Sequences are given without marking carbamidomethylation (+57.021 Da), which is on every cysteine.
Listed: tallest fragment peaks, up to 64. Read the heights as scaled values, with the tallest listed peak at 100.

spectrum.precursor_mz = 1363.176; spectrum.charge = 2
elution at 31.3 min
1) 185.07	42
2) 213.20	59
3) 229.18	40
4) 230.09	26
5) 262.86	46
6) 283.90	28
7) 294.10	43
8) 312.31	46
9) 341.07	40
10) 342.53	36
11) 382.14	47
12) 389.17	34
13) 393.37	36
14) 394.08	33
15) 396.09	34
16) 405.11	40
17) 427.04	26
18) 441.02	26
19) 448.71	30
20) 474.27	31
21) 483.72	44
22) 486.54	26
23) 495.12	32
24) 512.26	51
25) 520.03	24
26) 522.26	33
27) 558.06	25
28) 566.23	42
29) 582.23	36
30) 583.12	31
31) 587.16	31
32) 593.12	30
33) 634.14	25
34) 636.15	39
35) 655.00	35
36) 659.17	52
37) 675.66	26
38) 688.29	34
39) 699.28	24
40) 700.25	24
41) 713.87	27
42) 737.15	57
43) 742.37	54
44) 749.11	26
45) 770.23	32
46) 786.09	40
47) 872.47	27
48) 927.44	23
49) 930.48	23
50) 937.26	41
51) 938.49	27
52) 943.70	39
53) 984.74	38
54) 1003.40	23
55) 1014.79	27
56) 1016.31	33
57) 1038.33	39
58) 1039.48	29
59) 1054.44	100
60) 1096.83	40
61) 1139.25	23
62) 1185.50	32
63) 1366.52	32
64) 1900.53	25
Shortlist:
#1 LVLNM(+15.99)AENLDQSM(+15.99)PVTSITNEVFK	0.90
Elemental formula: C117H193N29O41S2 | Theoretical neutral mass: 2724.3350 Da | Intensity explained: 21% | Bonds covered: 9 of 23 | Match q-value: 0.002 | Measured neutral mass: 2724.337 Da
Peak assignments: 185.07 (a2), 213.20 (b2), 294.10 (y2), 393.37 (y3), 522.26 (y4), 587.16 (b5), 636.15 (y5), 737.15 (y6), 770.23 (b7-NH3), 937.26 (y8), 1038.33 (y9), 1039.48 (y9 M+1)

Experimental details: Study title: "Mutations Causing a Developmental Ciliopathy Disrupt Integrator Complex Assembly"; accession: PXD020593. The study's record names Drosophila melanogaster and Homo sapiens. Sample details: strain: S2. The proteins had been digested by trypsin. The mass spectrometer was Orbitrap Fusion. Fragments were measured at unit resolution, so match them within 0.5 m/z.